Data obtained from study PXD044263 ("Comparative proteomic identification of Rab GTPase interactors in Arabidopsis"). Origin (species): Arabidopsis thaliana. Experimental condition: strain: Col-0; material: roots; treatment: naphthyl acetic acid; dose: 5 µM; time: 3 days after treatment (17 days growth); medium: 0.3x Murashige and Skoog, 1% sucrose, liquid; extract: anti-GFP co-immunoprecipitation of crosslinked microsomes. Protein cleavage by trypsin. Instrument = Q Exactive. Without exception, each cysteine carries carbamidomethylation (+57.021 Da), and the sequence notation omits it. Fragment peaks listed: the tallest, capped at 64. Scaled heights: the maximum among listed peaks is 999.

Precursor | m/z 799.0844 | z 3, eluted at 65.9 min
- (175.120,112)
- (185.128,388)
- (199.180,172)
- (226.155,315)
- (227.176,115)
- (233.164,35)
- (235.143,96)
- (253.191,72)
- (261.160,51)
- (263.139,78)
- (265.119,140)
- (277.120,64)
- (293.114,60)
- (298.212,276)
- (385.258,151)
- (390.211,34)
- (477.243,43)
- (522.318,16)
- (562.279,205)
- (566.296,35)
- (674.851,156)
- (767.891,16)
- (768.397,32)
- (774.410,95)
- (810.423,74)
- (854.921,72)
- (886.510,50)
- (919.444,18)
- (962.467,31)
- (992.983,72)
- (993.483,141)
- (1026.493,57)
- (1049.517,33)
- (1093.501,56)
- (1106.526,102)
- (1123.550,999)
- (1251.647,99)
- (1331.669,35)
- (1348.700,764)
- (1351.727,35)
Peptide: LALLFESSWPKPSENSSHPIR - very strong
Mods: none
Matched intensity: 85%
Cleavages seen: 14 of 20
Measured neutral mass: 2394.231 Da
Order taken from the database: L1-A2, S13-E14, N15-S17, P19-I20
Labelled peaks:
- 175.120: y1
- 385.258: y3
- 522.318: y4
- 810.423: y7
- 1026.493: y9
- 1123.550: y10
- 562.279: y10++
- 1251.647: y11
- 1348.700: y12
- 674.851: y12++
- 767.891: y13++
- 854.921: y15++
- 919.444: y16++
- 992.983: y17++
- 1049.517: y18++
- 185.128: b2
- 298.212: b3
- 1106.526: y10-NH3
- 1331.669: y12-NH3
- 1351.727: b12-H2O
- 199.180: int. LL-CO
- 226.155: int. PK
- 227.176: int. LL
- 233.164: int. LF-CO
- 261.160: int. LF
- 277.120: int. FE
- 993.483: y17++ iso1